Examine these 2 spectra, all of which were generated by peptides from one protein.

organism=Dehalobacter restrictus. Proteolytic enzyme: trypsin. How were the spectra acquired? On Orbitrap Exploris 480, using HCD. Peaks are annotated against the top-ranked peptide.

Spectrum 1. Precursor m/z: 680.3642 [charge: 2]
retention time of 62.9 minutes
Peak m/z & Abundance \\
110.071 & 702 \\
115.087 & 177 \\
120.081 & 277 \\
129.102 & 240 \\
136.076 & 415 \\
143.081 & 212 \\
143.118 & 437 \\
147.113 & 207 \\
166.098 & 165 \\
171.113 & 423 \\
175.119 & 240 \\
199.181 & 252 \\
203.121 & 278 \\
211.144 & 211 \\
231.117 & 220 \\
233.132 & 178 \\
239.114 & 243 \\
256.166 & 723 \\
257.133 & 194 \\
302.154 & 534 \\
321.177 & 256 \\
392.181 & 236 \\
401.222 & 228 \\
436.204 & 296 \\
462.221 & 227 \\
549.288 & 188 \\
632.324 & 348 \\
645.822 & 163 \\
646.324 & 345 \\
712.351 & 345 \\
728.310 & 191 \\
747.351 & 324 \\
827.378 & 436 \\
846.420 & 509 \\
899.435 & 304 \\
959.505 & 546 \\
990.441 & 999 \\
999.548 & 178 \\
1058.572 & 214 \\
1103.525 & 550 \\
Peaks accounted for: 147.113: y1, 462.221: y4, 632.324: y6, 747.351: y7, 846.420: y8, 959.505: y9, 1058.572: y10, 171.113: b2, 302.154: b3, 401.222: b4, 129.102: y1-H2O, 143.118: a2
Best candidate: AVMVIVDGLADEK
Certainty: 99%
Probably mixed in: AAILYDYLDSSK/2 at m/z 679.85, with 143.081: b2, 256.166: b3, 321.177: y3, 436.204: y4, 549.288: y5, 712.351: y6, 827.378: y7, 990.441: y8, 1103.525: y9

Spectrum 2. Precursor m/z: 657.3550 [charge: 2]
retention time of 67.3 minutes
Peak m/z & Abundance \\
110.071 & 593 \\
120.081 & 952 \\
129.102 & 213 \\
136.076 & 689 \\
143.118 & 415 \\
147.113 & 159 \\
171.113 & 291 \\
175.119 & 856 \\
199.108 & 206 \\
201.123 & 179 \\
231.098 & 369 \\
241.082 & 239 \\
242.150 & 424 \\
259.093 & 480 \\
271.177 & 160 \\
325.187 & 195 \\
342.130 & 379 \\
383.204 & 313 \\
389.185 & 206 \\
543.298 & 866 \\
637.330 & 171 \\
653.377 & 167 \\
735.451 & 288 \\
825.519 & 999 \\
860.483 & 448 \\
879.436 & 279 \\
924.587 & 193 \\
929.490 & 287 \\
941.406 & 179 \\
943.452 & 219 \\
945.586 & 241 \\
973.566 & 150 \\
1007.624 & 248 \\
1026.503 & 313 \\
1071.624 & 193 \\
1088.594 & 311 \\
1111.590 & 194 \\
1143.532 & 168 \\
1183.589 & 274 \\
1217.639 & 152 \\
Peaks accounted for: 175.119: y1, 653.377: y5, 929.490: y7, 543.298: y8++, 879.436: b7, 1026.503: b8, 271.177: y2-NH3, 1183.589: y9-NH3, 201.123: a2, 120.081: immonium F
Best candidate: IDREFFAFLR
Certainty: 99%

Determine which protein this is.
Phosphoglycerate mutase (GQ588_08400, A0A857DIU6).

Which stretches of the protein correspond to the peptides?
AVMVIVDGLADEK (3-15), IDREFFAFLR (307-316).

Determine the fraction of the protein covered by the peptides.
Residues covered: 23; residues in the protein: 373; coverage: 6%.